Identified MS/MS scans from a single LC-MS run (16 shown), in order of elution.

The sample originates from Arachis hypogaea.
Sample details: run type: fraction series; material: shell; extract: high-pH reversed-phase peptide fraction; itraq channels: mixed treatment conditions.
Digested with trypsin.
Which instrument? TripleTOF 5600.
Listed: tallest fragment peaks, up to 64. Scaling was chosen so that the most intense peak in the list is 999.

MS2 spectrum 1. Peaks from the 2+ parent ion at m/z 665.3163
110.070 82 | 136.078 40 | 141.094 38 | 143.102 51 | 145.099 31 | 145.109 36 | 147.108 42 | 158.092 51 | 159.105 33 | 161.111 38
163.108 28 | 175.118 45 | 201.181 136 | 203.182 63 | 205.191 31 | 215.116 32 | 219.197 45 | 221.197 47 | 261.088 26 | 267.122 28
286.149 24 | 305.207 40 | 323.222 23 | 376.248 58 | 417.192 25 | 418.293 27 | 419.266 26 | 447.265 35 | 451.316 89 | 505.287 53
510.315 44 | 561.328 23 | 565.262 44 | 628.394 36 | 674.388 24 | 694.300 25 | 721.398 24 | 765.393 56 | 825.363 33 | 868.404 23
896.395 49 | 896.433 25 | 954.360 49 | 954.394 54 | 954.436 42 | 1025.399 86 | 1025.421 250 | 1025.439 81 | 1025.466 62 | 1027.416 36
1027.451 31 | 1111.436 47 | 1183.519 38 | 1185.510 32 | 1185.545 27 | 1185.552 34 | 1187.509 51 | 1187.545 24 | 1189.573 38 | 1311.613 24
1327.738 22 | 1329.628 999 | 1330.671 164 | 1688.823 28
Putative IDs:
1. (+304.21)-AEMEMMAGR [probable]
Formula: C46[13C]7H92N15[15N]O17S3; Monoisotopic mass: 1328.6194 Da; Mass error: -1.0 ppm
Ion assignments: y1-NH3 = 158.092 | y1 = 175.118 | y2-NH3 = 215.116 | y3-NH3 = 286.149 | b1 = 376.248 | y4-NH3 = 417.192 | b2 = 505.287 | y5 = 565.262 | y6 = 694.300 | b5 = 896.433 | y8 = 954.394 | b6 = 1027.451 | prec = 1329.628

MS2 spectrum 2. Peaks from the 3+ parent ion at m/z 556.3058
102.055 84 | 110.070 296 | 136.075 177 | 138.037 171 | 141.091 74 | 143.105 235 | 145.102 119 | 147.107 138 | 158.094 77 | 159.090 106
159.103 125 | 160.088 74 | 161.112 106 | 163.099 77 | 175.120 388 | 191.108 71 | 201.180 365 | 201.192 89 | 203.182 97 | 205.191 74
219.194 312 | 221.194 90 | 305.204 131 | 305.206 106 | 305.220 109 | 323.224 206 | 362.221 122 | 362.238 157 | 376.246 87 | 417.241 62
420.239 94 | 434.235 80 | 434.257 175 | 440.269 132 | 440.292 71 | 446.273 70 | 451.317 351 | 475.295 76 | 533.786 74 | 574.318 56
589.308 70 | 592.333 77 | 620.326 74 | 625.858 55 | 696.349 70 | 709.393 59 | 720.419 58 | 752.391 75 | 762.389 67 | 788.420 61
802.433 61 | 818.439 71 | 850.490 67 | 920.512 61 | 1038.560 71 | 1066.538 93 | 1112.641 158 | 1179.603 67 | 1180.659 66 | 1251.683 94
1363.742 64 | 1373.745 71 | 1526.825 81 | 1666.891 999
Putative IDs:
1. (+304.21)-ERFEAELALER [probable]
Formula: C66[13C]7H119N20[15N]O23; Monoisotopic mass: 1665.8993 Da; Mass error: -2.2 ppm
Ion assignments: immonium E = 102.055 | y1-NH3 = 158.094 | y1 = 175.120 | y3 = 417.241 | b1 = 434.257 | b6(2+) = 533.786 | b6 = 1066.538 | b9 = 1363.742

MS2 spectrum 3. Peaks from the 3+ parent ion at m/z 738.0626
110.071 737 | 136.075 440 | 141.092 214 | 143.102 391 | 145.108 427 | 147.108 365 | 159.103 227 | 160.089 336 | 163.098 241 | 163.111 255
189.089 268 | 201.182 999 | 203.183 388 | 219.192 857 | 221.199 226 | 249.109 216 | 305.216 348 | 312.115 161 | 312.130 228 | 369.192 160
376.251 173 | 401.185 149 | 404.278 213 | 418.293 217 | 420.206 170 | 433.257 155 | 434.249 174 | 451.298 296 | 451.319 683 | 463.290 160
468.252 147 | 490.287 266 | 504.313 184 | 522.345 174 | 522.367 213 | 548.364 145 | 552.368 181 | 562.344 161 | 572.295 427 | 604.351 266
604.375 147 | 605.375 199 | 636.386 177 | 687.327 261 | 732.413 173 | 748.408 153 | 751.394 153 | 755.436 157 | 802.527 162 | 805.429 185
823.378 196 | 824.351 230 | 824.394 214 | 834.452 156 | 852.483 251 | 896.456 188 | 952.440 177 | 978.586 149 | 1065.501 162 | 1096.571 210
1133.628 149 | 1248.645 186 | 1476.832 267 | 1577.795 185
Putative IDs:
1. (+304.21)-QGLESSVQDLTNNAK(+304.21) [probable]
Formula: C79[13C]14H158N26[15N]2O33; Monoisotopic mass: 2211.1956 Da; Mass error: -13.4 ppm; Source protein: WIT1/2 N-terminal helical bundle domain-containing protein (Ahy_A03g016214, A0A445E2K3)
Ion assignments: y1 = 451.319 | b2 = 490.287 | y2 = 522.345 | y3 = 636.386 | b4 = 732.413 | y12(2+) = 805.429 | y5-NH3 = 834.452 | b8 = 1133.628 | b9 = 1248.645

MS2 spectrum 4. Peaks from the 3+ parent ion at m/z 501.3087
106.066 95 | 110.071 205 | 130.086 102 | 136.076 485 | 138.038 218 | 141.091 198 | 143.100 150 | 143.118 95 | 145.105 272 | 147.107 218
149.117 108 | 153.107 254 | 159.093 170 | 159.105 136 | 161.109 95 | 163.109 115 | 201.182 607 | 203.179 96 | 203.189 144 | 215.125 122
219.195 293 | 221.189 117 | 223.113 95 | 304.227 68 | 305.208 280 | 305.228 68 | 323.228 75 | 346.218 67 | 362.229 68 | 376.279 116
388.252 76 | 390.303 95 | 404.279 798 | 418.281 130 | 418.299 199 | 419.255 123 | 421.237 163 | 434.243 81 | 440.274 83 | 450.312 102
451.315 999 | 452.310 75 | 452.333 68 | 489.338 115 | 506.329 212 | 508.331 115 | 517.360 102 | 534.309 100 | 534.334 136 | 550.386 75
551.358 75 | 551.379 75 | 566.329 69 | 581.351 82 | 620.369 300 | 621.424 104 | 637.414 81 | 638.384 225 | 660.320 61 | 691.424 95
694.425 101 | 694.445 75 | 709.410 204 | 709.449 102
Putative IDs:
1. (+304.21)-VFSAVGSVK(+304.21) [secure]
Formula: C55[13C]14H116N16[15N]2O18; Monoisotopic mass: 1500.9125 Da; Mass error: -5.5 ppm
Ion assignments: y5-H2O(2+) = 388.252 | b1 = 404.279 | y1 = 451.315 | y2 = 550.386 | b2 = 551.358 | b3-H2O = 620.369 | y3 = 637.414 | b3 = 638.384 | y4 = 694.445 | b4 = 709.410

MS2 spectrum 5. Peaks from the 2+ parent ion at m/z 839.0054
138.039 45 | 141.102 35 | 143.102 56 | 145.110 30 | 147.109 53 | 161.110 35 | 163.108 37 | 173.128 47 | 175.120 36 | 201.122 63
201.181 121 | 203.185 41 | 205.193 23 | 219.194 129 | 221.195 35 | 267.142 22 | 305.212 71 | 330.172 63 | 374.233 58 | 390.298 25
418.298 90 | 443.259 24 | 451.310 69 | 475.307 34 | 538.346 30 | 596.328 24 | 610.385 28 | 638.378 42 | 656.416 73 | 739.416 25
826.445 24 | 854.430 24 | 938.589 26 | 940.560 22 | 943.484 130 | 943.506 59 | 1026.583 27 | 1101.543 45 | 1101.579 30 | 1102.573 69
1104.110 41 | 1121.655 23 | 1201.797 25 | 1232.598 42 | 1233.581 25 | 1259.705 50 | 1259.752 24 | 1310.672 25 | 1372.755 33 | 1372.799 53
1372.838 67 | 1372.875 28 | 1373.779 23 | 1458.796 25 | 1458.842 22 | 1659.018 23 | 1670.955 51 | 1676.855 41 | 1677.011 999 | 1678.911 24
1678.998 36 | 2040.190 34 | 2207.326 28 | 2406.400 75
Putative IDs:
1. (+304.21)-LGYTSLSLSK(+304.21) [probable]
Formula: C62[13C]14H129N17[15N]2O22; Monoisotopic mass: 1675.9970 Da; Mass error: -0.4 ppm; Source protein: Dolichyl-diphosphooligosaccharide--protein glycosyltransferase 48 kDa subunit (Ahy_B03g068147, A0A445A8R7)
Ion assignments: whole tag = 305.212 | a1 = 390.298 | b1 = 418.298 | y1 = 451.310 | b2 = 475.307 | y2 = 538.346 | a3 = 610.385 | b3 = 638.378 | b4 = 739.416 | b5 = 826.445 | y6 = 938.589 | b7 = 1026.583 | b8-H2O = 1121.655 | y9 = 1259.705

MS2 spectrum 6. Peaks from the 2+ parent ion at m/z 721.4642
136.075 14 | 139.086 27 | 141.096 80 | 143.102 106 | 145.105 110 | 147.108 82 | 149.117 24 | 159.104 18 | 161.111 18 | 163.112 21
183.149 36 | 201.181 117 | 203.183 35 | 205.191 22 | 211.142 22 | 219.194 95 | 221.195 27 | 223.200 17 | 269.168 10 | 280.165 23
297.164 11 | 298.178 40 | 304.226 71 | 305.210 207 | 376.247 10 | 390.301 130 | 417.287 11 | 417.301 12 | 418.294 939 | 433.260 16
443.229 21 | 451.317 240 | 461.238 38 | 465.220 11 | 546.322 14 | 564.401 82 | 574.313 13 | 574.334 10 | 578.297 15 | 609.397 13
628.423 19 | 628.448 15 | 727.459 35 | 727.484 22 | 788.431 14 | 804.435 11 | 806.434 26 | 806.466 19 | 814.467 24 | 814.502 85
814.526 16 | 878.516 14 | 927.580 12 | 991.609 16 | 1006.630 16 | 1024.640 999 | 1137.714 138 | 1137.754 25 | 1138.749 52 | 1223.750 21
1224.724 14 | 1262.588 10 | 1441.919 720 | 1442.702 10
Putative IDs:
1. (+304.21)-IPISYIK(+304.21) [secure]
Formula: C55[13C]14H116N14[15N]2O16; Monoisotopic mass: 1440.9166 Da; Mass error: -1.9 ppm
Ion assignments: immonium Y = 136.075 | int. PI-CO = 183.149 | int. PI = 211.142 | int. PIS-H2O = 280.165 | int. PIS = 298.178 | whole tag = 305.210 | a1 = 390.301 | b1 = 418.294 | y1 = 451.317 | int. PISY = 461.238 | y2 = 564.401 | b3 = 628.423 | y3 = 727.459 | y4 = 814.502 | b5 = 878.516 | y5 = 927.580 | b6 = 991.609 | y6-H2O = 1006.630 | y6 = 1024.640 | prec = 1441.919

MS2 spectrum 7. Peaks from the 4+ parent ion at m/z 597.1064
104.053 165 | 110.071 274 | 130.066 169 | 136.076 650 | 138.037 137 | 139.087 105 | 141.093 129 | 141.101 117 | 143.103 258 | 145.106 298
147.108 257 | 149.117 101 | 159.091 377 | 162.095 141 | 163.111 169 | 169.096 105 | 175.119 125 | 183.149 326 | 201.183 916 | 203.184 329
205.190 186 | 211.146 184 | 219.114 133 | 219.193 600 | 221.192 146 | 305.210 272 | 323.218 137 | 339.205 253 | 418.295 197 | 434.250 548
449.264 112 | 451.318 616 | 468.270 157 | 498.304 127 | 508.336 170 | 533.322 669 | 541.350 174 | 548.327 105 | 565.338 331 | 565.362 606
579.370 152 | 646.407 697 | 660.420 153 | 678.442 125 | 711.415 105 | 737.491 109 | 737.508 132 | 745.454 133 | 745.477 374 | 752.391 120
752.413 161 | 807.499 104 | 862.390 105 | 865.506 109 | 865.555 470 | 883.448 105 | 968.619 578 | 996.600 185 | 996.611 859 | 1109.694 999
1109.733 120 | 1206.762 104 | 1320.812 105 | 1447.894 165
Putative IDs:
1. (+304.21)-K(+304.21)AGMIPLQMELGGK(+304.21) [secure]
Formula: C85[13C]21H185N26[15N]3O27S2; Monoisotopic mass: 2384.4052 Da; Mass error: -3.6 ppm
Ion assignments: immonium M = 104.053 | whole tag = 305.210 | int. PLQ = 339.205 | y1 = 451.318 | y2 = 508.336 | y3-NH3 = 548.327 | y3 = 565.362 | b7(2+) = 660.420 | y4 = 678.442 | b1 = 737.508 | y11-NH3(2+) = 752.413 | y5 = 807.499 | b3 = 865.555 | a4 = 968.619 | b4 = 996.611 | b5 = 1109.694 | b6 = 1206.762 | b8 = 1447.894

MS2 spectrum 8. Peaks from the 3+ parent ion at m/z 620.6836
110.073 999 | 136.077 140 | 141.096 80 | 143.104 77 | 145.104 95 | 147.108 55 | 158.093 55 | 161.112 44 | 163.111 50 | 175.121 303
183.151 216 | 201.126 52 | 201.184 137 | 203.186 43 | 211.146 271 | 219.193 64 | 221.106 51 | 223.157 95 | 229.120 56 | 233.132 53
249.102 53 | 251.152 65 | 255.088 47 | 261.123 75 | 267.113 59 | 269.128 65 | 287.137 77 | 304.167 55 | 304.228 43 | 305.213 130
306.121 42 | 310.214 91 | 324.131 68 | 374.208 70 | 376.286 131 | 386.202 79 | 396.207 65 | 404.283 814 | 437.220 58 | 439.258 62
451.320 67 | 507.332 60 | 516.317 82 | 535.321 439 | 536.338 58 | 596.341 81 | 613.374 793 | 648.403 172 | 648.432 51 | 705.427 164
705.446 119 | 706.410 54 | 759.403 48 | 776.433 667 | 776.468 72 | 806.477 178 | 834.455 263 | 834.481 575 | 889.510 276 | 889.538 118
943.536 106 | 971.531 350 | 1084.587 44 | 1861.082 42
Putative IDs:
1. (+304.21)-VMLGEHLYPLVER [secure]
Formula: C78[13C]7H138N21[15N]O22S; Monoisotopic mass: 1859.0282 Da; Mass error: +0.4 ppm
Ion assignments: immonium H = 110.073 | immonium Y = 136.077 | y1-NH3 = 158.093 | y1 = 175.121 | int. PL-CO = 183.151 | int. VE-CO = 201.126 | int. PL = 211.146 | int. HL-CO = 223.157 | int. VE = 229.120 | int. HL = 251.152 | int. YP = 261.123 | y2-NH3 = 287.137 | y2 = 304.167 | whole tag = 305.213 | int. GEH-H2O = 306.121 | int. PLV = 310.214 | int. GEH = 324.131 | int. LYP = 374.208 | a1 = 376.286 | y3-NH3 = 386.202 | b1 = 404.283 | int. LGEH = 437.220 | int. PLVE = 439.258 | a2 = 507.332 | y4 = 516.317 | b2 = 535.321 | y5-NH3 = 596.341 | y5 = 613.374 | b3 = 648.403 | b4 = 705.427 | y6-NH3 = 759.403 | y6 = 776.433 | a5 = 806.477 | b12-H2O(2+) = 834.455 | b5 = 834.481 | y7 = 889.510 | a6 = 943.536 | b6 = 971.531

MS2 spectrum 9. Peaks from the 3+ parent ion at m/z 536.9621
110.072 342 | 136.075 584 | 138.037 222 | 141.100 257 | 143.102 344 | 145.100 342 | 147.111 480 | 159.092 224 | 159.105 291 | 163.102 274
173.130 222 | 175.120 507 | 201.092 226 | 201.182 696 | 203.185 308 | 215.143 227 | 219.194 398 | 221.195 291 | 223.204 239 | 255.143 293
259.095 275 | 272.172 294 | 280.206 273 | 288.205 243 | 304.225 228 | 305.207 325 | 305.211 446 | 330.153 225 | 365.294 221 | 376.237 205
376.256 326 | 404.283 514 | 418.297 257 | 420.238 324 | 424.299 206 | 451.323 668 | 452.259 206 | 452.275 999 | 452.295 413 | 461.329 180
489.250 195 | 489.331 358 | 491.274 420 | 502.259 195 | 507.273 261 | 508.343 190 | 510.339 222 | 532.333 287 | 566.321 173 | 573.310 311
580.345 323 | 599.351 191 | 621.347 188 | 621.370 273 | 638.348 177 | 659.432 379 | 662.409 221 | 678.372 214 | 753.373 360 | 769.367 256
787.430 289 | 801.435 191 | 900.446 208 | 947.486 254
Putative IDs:
1. (+304.21)-FPLC(+57.02)TLAETPR [secure]
Formula: C65[13C]7H117N18[15N]O20S; Monoisotopic mass: 1607.8648 Da; Mass error: -0.2 ppm
Ion assignments: y1 = 175.120 | y2-NH3 = 255.143 | y2 = 272.172 | whole tag = 305.211 | b1 = 452.275 | y4 = 502.259 | y5 = 573.310 | b3 = 662.409 | y7 = 787.430

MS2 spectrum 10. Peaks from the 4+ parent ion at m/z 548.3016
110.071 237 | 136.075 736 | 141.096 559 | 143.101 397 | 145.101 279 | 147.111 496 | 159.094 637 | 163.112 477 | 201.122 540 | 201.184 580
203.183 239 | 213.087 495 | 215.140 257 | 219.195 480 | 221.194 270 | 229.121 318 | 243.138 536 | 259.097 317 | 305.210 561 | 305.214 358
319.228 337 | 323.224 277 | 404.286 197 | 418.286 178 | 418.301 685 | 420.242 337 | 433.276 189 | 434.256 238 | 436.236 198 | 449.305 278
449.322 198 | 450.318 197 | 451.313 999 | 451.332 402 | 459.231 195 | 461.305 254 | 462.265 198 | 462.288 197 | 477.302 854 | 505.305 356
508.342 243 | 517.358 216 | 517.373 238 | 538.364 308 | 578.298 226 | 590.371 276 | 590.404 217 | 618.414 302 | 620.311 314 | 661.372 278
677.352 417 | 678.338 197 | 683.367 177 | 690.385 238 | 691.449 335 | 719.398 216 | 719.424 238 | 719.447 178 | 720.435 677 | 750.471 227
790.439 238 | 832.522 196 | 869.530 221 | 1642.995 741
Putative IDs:
1. (+304.21)-IVTPDVVEVEDLDSTVR [probable]
Formula: C88[13C]7H160N23[15N]O34; Monoisotopic mass: 2189.1734 Da; Mass error: +1.8 ppm
Ion assignments: whole tag = 305.214 | b1 = 418.301 | y4 = 462.265 | b2 = 517.358 | b3 = 618.414 | y6 = 690.385

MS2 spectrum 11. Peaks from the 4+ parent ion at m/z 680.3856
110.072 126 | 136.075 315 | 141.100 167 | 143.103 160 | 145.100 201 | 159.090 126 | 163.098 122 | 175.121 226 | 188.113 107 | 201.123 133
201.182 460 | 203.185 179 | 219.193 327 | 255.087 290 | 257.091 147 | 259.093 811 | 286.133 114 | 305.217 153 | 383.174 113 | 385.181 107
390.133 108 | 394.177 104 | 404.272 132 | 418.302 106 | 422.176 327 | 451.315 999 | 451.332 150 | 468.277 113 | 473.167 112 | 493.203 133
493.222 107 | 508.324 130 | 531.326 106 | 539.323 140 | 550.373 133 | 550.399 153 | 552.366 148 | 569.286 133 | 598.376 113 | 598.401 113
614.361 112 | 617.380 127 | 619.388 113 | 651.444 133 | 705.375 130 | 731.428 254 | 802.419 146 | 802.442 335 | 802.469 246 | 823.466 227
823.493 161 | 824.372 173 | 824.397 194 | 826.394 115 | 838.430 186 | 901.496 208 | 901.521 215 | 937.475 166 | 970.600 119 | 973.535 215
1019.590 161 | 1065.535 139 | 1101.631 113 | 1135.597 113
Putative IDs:
1. (+304.21)-YAPSVVAQVTYDPSLPQFK(+304.21) [probable]
Formula: C113[13C]14H196N28[15N]2O35; Monoisotopic mass: 2717.4890 Da; Mass error: +8.9 ppm; Source protein: Heme-binding-like protein (Ahy_A02g006935, A0A445EBP2)
Ion assignments: immonium Y = 136.075 | y1 = 451.315 | b1 = 468.277 | b2 = 539.323 | y2 = 598.376 | b4-H2O = 705.375 | y4 = 823.493

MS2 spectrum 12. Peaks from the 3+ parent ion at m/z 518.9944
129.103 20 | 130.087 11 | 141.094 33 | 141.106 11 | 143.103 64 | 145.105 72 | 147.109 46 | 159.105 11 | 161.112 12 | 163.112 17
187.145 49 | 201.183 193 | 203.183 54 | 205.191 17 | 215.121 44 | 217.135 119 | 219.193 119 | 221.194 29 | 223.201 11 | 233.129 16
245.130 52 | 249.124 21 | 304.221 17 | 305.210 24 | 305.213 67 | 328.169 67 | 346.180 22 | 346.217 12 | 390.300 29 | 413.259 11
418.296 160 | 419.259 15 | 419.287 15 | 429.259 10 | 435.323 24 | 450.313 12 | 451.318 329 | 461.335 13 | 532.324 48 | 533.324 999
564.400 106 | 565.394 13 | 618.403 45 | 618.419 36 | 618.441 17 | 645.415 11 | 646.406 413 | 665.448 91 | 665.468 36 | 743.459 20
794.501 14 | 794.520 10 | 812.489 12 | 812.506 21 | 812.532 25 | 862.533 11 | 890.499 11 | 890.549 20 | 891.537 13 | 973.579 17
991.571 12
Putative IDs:
1. (+304.21)-LDLPFTLK(+304.21) [secure]
Formula: C60[13C]14H123N15[15N]2O18; Monoisotopic mass: 1553.9642 Da; Mass error: -1.8 ppm
Ion assignments: int. PF-CO = 217.135 | int. PF = 245.130 | int. FT = 249.124 | whole tag = 305.213 | a1 = 390.300 | b1 = 418.296 | y1 = 451.318 | b2 = 533.324 | y2 = 564.400 | b3 = 646.406 | y3 = 665.448 | b4 = 743.459 | y4-H2O = 794.501 | b6 = 991.571

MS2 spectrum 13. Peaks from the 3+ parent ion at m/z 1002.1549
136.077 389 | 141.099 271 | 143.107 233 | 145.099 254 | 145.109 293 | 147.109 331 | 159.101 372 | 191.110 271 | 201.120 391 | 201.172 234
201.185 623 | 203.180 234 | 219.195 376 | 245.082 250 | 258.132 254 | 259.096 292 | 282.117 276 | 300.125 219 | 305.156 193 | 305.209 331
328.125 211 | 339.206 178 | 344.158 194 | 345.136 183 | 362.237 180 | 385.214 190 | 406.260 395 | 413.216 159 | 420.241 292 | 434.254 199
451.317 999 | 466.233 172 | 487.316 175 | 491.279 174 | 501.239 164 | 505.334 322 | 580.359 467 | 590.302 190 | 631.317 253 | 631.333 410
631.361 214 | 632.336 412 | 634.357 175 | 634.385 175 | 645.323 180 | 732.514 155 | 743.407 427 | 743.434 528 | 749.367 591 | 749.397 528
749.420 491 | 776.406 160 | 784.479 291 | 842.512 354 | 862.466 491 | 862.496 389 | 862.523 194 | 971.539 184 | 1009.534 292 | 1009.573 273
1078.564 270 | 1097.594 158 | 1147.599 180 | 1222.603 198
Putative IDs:
1. (+304.21)-TVEDIFSSGTGEFDEDEVYEK(+304.21) [probable]
Formula: C118[13C]14H198N28[15N]2O49; Monoisotopic mass: 3003.4334 Da; Mass error: +3.1 ppm
Ion assignments: immonium Y = 136.077 | b1 = 406.260 | y1 = 451.317 | b2-H2O = 487.316 | b2 = 505.334 | y2 = 580.359 | y3 = 743.434 | b4 = 749.397 | b5 = 862.496 | y5 = 971.539 | b6 = 1009.534 | b7-H2O = 1078.564 | b9-H2O = 1222.603

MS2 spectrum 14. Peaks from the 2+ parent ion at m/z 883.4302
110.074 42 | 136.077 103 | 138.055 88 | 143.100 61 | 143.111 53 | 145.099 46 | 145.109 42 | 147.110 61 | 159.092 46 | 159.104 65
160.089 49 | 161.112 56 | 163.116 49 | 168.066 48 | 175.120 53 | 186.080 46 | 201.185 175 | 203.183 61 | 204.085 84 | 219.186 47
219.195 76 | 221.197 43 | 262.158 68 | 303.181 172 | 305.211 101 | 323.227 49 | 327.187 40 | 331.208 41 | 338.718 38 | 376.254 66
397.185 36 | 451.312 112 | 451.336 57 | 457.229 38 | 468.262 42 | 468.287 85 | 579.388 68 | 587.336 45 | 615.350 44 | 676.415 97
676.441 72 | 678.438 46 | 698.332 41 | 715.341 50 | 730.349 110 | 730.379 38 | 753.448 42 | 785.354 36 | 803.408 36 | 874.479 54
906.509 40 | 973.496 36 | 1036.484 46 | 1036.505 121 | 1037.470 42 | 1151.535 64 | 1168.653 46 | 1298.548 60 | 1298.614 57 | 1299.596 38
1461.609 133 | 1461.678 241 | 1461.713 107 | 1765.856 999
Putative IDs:
1. (+304.21)-YFDFSSPWEQR [probable]
Formula: C76[13C]7H112N19[15N]O23; Monoisotopic mass: 1764.8414 Da; Mass error: +2.5 ppm
Ion assignments: immonium Y = 136.077 | immonium W = 159.092 | y1 = 175.120 | y2 = 303.181 | b1 = 468.287 | b2 = 615.350 | y5-NH3 = 698.332 | b3 = 730.379 | y6-NH3 = 785.354 | y8 = 1036.484 | y9 = 1151.535 | y10 = 1298.614 | prec = 1765.856

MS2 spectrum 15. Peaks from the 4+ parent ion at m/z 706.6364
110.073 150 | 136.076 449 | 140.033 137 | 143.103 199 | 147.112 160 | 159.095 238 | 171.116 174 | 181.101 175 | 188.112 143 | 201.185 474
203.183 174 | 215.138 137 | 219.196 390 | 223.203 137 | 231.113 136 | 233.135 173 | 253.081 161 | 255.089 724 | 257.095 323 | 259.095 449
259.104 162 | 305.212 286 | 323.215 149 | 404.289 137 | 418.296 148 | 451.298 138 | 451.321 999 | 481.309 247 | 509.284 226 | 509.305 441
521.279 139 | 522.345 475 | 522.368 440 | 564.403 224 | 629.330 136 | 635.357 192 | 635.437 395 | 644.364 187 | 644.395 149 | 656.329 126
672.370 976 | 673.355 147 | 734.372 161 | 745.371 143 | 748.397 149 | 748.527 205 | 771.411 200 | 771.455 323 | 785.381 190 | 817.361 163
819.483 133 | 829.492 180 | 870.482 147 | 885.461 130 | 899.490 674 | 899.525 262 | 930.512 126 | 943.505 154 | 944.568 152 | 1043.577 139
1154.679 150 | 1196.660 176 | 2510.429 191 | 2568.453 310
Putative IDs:
1. (+304.21)-GFYVQPTVFSNVEDGMLIAK(+304.21) [probable]
Formula: C116[13C]14H203N29[15N]2O36S; Monoisotopic mass: 2822.5138 Da; Mass error: +0.9 ppm
Ion assignments: immonium Y = 136.076 | whole tag = 305.212 | y1 = 451.321 | a2 = 481.309 | b2 = 509.305 | y2 = 522.345 | y3 = 635.437 | a3 = 644.364 | b3 = 672.370 | y4 = 748.527 | b5 = 899.490 | b8 = 1196.660

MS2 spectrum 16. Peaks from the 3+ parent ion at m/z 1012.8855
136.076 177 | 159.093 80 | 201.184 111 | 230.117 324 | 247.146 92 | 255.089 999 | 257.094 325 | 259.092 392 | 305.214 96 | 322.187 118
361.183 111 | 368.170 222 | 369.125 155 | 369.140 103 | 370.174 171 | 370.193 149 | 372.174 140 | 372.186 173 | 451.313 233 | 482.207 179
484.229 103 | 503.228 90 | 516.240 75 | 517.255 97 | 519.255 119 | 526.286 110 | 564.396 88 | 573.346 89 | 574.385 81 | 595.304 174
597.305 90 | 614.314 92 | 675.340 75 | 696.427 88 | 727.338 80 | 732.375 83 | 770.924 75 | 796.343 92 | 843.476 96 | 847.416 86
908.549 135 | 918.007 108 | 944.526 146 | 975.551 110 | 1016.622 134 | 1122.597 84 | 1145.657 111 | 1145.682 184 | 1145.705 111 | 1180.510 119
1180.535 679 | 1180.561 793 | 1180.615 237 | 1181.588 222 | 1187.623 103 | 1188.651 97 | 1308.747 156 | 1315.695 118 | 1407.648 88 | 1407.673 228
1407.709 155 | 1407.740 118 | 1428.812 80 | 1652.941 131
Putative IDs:
1. (+304.21)-AVVSIIEEYFSTGDVDVAASDLK(+304.21) [probable]
Formula: C122[13C]14H218N30[15N]2O45; Monoisotopic mass: 3035.6164 Da; Mass error: +6.0 ppm
Ion assignments: immonium Y = 136.076 | whole tag = 305.214 | y1 = 451.313 | y2 = 564.396 | b3 = 574.385 | y6 = 908.549 | b7 = 1016.622 | b8 = 1145.682 | b9 = 1308.747